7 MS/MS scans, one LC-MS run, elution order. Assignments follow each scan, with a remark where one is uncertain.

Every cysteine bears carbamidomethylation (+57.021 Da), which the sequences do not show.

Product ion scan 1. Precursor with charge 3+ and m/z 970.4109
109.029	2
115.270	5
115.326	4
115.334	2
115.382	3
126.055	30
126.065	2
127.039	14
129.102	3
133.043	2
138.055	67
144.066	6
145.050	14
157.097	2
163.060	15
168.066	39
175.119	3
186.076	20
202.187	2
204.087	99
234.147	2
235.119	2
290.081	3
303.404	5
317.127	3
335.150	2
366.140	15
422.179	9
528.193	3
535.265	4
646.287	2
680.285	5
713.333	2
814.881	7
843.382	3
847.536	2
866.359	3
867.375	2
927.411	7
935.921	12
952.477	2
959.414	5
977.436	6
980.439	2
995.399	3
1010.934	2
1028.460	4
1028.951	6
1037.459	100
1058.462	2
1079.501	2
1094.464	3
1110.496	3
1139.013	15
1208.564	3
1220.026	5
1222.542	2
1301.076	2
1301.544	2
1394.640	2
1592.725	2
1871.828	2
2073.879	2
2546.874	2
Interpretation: GVCEPHWEVQN[Glycan:HexNAc2Hex3Fuc1]ISCR [good]
Elemental formula: C118H185N27O54S2
Annotation: 129.10 -> a_2, 133.04 -> imm(C(cam)), 138.06 -> HexNAc fragment oxonium, 144.07 -> HexNAc fragment oxonium, 157.10 -> b_2, 168.07 -> HexNAc-2H2O oxonium, 175.12 -> y_1, 186.08 -> HexNAc-H2O oxonium, 204.09 -> HexNAc oxonium, 235.12 -> int(PH), 290.08 -> int(CE), 317.13 -> b_3, 335.15 -> y_2, 366.14 -> HexHexNAc oxonium, 422.18 -> y_3, 528.19 -> Hex2HexNAc oxonium, 535.27 -> y_4, 680.29 -> b_6, 713.33 -> y_11^2, 866.36 -> b_7, 935.92 -> Y0^2, 995.40 -> b_8, 1037.46 -> Y1^2, 1094.46 -> b_9, 1110.50 -> Y1+Fuc^2, 1139.01 -> Y2^2, 1220.03 -> Y3^2, 1222.54 -> b_10, 1301.08 -> Y4^2, 2073.88 -> Y1

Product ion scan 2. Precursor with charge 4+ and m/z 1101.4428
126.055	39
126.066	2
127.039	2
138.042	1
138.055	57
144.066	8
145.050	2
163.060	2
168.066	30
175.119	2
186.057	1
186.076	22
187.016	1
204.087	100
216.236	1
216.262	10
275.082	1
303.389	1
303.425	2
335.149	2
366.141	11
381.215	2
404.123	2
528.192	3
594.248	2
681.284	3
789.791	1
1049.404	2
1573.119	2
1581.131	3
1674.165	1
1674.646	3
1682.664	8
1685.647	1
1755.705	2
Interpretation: NCEITCRPEEECVFQNNN[Glycan:HexNAc3Hex3Fuc1]WSCVCR [good]
Elemental formula: C174H272N44O79S5
Annotation: 138.06 -> HexNAc fragment oxonium, 144.07 -> HexNAc fragment oxonium, 168.07 -> HexNAc-2H2O oxonium, 175.12 -> y_1, 186.08 -> HexNAc-H2O oxonium, 204.09 -> HexNAc oxonium, 275.08 -> b_2, 335.15 -> y_2, 366.14 -> HexHexNAc oxonium, 404.12 -> b_3, 528.19 -> Hex2HexNAc oxonium, 594.25 -> y_4, 681.28 -> y_5, 789.79 -> b_12^2, 1581.13 -> Y0^2, 1682.66 -> Y1^2, 1755.71 -> Y1+Fuc^2

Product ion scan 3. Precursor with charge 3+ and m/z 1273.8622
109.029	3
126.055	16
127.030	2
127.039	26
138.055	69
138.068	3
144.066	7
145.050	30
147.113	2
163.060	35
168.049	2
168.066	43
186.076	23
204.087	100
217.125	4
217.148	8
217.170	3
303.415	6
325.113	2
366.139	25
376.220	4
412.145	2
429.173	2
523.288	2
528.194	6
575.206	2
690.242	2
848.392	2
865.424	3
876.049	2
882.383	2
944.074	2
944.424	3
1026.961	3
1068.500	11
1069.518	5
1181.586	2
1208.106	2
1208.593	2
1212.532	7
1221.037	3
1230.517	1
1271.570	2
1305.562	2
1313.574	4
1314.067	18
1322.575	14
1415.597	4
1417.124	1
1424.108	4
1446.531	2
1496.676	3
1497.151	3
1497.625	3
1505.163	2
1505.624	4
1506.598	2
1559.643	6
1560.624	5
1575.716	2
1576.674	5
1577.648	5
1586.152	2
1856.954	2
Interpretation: QGDQYSCMVGHEALPMNFTQK carrying about 1379 Da of N-glycan of unsettled composition [good]
Annotation: 138.06 -> HexNAc fragment oxonium, 144.07 -> HexNAc fragment oxonium, 147.11 -> y_1, 168.07 -> HexNAc-2H2O oxonium, 186.08 -> HexNAc-H2O oxonium, 204.09 -> HexNAc oxonium, 366.14 -> HexHexNAc oxonium, 376.22 -> y_3, 412.15 -> b_4-17, 429.17 -> b_4, 523.29 -> y_4, 528.19 -> Hex2HexNAc oxonium, 575.21 -> b_5-17, 848.39 -> y_7-17, 865.42 -> y_7, 1221.04 -> Y0^2, 1322.58 -> Y1^2, 1424.11 -> Y2^2, 1446.53 -> b_13-17

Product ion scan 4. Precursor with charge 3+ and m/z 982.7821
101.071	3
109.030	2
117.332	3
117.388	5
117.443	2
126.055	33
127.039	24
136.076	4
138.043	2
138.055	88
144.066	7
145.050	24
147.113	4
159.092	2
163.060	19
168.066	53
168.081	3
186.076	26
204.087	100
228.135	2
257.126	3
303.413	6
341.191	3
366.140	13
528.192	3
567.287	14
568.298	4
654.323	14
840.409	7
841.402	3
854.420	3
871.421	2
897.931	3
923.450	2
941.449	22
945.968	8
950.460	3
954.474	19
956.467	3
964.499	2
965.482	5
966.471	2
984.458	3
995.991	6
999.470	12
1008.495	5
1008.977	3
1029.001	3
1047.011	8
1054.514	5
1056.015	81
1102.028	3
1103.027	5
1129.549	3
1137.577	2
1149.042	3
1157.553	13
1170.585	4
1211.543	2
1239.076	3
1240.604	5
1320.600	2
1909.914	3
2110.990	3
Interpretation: IPNNTQWITWSPEGHK, glycosylated (about 1038 Da of glycan, composition uncertain) [good]
Annotation: 101.07 -> imm(Q), 138.06 -> HexNAc fragment oxonium, 144.07 -> HexNAc fragment oxonium, 147.11 -> y_1, 159.09 -> imm(W), 168.07 -> HexNAc-2H2O oxonium, 186.08 -> HexNAc-H2O oxonium, 204.09 -> HexNAc oxonium, 341.19 -> y_3, 366.14 -> HexHexNAc oxonium, 528.19 -> Hex2HexNAc oxonium, 567.29 -> y_5, 654.32 -> y_6, 840.41 -> y_7, 854.42 -> b_7, 897.93 -> y_15^2, 923.45 -> y_8-18, 941.45 -> y_8, 950.46 -> b_8-17, 954.47 -> Y0^2, 1054.51 -> y_9, 1056.02 -> Y1^2, 1157.55 -> Y2^2, 1240.60 -> y_10, 2110.99 -> Y1

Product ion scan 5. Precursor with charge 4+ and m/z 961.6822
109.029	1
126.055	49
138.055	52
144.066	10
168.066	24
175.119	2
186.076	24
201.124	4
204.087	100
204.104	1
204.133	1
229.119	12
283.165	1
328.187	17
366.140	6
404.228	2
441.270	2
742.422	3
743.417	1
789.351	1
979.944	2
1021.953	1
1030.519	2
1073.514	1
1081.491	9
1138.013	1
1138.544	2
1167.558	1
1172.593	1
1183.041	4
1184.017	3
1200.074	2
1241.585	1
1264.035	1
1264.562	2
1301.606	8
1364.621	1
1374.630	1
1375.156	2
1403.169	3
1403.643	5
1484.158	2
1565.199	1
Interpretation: DLVIPGWN[Glycan:HexNAc4Hex3Fuc1]SSYHCQPQITQR [good]
Elemental formula: C161H251N35O71S
Annotation: 138.06 -> HexNAc fragment oxonium, 144.07 -> HexNAc fragment oxonium, 168.07 -> HexNAc-2H2O oxonium, 175.12 -> y_1, 186.08 -> HexNAc-H2O oxonium, 201.12 -> a_2, 204.09 -> HexNAc oxonium, 229.12 -> b_2, 328.19 -> b_3, 366.14 -> HexHexNAc oxonium, 404.23 -> y_3, 441.27 -> b_4, 742.42 -> y_6, 979.94 -> y_16^2, 1030.52 -> y_8, 1167.56 -> y_9, 1200.07 -> Y0^2, 1301.61 -> Y1^2, 1374.63 -> Y1+Fuc^2, 1403.17 -> Y2^2, 1565.20 -> Y4^2

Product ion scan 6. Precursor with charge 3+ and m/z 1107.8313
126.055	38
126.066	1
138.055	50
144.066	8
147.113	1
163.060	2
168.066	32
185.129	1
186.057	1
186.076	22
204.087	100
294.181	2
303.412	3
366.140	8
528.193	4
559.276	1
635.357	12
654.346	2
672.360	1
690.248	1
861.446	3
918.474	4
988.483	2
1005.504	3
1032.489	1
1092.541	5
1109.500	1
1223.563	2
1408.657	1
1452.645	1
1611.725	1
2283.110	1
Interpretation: not identified

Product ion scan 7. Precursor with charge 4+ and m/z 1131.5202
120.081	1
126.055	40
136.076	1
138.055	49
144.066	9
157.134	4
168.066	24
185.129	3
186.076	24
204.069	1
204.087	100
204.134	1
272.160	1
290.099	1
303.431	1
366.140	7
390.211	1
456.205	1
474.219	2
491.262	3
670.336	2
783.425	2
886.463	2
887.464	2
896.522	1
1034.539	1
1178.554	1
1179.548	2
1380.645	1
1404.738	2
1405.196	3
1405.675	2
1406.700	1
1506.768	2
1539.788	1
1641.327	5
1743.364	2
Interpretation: no confident match

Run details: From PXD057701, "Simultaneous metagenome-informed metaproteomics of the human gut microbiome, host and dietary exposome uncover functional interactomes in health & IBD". Species listed for the study: Homo sapiens and Mus musculus. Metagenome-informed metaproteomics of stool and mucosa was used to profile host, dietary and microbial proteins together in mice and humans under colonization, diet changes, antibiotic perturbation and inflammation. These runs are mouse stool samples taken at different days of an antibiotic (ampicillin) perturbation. The enzyme used for digestion was trypsin. The method of fragmentation was HCD.